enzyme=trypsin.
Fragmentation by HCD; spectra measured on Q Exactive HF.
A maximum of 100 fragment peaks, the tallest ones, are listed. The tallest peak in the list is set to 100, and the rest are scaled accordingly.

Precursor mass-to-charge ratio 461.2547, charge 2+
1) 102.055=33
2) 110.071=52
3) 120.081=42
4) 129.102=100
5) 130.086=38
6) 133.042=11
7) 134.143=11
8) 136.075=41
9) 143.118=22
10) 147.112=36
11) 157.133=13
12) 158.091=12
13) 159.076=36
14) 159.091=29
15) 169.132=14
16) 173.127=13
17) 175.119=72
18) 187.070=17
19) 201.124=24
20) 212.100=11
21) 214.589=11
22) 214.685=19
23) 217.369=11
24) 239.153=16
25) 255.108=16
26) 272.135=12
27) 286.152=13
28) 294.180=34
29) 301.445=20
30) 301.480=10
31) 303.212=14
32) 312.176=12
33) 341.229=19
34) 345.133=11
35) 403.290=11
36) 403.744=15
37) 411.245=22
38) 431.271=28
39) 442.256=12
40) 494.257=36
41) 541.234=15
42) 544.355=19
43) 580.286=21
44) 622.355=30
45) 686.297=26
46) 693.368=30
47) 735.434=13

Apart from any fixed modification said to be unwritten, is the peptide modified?
Modifications to report: none.

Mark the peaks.
y1 147.11, y2 294.18, y4 494.26, y5 622.36, y6 735.43, y7^2+ 403.74, b2 187.07, y1-H2O 129.10, y1-NH3 130.09, a2 159.08, imm. E 102.06, imm. F 120.08

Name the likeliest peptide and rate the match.
DALKAEFK
Confidence in the match: confident

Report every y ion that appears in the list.
y1, y2, y4, y5, y6 and y7.

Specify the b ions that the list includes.
b2.